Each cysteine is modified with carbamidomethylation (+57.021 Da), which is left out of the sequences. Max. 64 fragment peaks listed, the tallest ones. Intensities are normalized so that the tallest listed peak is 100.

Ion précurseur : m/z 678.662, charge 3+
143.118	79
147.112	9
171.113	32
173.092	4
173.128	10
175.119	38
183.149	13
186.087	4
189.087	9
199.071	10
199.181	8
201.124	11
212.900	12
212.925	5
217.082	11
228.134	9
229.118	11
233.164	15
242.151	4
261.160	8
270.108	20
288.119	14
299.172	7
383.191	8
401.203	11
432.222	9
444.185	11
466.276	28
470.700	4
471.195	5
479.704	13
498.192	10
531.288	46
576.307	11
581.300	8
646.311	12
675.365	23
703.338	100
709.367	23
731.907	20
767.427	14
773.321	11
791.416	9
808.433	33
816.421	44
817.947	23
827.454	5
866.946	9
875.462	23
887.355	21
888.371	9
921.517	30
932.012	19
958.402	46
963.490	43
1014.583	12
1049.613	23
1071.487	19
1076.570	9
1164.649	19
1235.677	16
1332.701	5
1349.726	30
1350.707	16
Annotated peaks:
703.338,y6
958.402,b9
531.288,y4
816.421,y7
963.490,y8
175.119,y1
1071.487,b10
233.164,internal LF-CO
479.704,b9++
646.311,y5
773.321,b7
217.082,b2
444.185,b8++
199.071,b2-H2O
498.192,b5
432.222,y3
228.134,internal VQ
1076.570,y9
189.087,a2
261.160,internal LF
299.172,internal NAL
471.195,b9-NH3++
186.087,internal NA
470.700,b9-H2O++
Leading candidate: DTSGHFQNALFLGDVQER (prob. 99%)
Mods: none | Chemical formula: C88H132N26O30 | Calculated monoisotopic mass: 2032.9603 Da | Residues the ladder does not order: D1-T2, S3-H5, F6-Q7, Q16-E17
Probably co-isolated: GILDTAINADKIVQDKYR, charge 3, m/z 678.37; its peaks: b2 171.113, y3 466.276, y4 581.300, y5 709.367, y6 808.433, y7 921.517, y8 1049.613, y10 1235.677, y11 1349.726

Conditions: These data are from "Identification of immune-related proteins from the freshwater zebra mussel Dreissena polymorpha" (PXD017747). The sample comes from Dreissena polymorpha. Hemolymph centrifuged into hemocytes (Tri-reagent extraction) and plasma (acetone precipitation); short SDS-PAGE migration, single band, trypsin digestion; nanoLC C18 90 min gradient, Q Exactive HF data-dependent Top20, spectral counting. Digestion: trypsin. Recorded on Q Exactive HF.